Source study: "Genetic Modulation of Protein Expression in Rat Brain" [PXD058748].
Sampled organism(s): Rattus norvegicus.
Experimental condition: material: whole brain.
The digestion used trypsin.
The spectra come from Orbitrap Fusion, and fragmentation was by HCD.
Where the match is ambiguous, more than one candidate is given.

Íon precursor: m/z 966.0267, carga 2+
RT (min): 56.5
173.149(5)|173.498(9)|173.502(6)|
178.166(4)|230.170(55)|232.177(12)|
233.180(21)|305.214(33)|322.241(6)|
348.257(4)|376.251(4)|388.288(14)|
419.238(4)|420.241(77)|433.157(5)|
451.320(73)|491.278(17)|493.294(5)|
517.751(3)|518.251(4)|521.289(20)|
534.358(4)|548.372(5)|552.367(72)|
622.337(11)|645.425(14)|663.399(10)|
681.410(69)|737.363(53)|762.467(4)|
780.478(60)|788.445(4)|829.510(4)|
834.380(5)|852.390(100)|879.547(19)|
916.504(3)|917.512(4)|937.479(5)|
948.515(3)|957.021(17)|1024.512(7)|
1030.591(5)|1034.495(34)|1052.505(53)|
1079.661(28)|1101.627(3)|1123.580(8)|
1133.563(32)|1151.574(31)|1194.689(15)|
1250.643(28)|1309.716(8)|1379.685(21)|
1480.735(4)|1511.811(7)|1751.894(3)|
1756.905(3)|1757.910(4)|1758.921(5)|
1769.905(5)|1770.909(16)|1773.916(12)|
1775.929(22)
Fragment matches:
451.320,y1
552.367,y2
681.410,y3
780.478,y4
879.547,y5
1079.661,y7
1194.689,y8
1309.716,y9
1511.811,y11
420.241,b1
521.289,b2
622.337,b3
737.363,b4
852.390,b5
1052.505,b7
1151.574,b8
1250.643,b9
1379.685,b10
1480.735,b11
534.358,y2-18
663.399,y3-18
762.467,y4-18
834.380,b5-18
1034.495,b7-18
1133.563,b8-18
493.294,a2
1024.512,a7
1123.580,a8
957.021,parent-18(2+)
433.157,TTDD internal
305.214,intact tag
Possible identities:
1) [TMTpro]-DTTDDLSVVETK[TMTpro] - secure
Chemical formula: C70[13C]14H141N15[15N]4O31 | Calculated mass: 1930.0392 Da | Mass error: -0.2 ppm | Bonds covered: 10 of 11 | Precursor neutral mass: 1930.039 Da | Residues whose order the peaks leave open: L6-S7
Probably co-isolated: [TMTpro]-ADPTVQLAPSPPK[TMTpro] [z=2] - b2 491.278, y2 548.372, y3 645.425, b5 788.445, y5 829.510, b6 916.504